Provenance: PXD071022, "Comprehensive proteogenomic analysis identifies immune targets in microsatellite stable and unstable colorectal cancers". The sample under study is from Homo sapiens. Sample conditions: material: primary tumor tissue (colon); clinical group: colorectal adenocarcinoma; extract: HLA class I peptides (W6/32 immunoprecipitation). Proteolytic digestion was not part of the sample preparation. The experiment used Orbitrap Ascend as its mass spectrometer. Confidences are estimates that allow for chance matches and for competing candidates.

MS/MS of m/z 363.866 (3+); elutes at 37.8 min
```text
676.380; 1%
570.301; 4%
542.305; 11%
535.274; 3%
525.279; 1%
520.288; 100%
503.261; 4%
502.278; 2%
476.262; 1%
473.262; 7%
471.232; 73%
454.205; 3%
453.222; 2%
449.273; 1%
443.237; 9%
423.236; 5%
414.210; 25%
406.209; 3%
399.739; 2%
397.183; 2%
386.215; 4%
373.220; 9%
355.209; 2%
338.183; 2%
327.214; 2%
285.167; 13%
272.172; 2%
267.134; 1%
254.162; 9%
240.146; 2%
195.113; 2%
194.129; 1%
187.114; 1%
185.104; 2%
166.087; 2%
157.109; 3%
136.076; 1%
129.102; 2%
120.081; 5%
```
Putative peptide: RQEGVPRTF
Estimated probability: 0.99
Not ruled out: none in contention
Molecular formula: C47H76N16O14; Share of listed intensity explained: 87%; Measured neutral mass: 1088.576 Da; Residues whose order the peaks leave open: R1-Q2
Ions assigned: F immonium 120.081, y1 166.087, internal-PR 254.162, y2 267.134, b2 285.167, internal-PRT 355.209, a3 386.215, b3-NH3 397.183, y3-NH3 406.209, b3 414.210, y3 423.236, a4 443.237, b4-H2O 453.222, b4-NH3 454.205, b4 471.232, y4-H2O 502.278, y4-NH3 503.261, y4 520.288, a5 542.305, b5 570.301, y6 676.380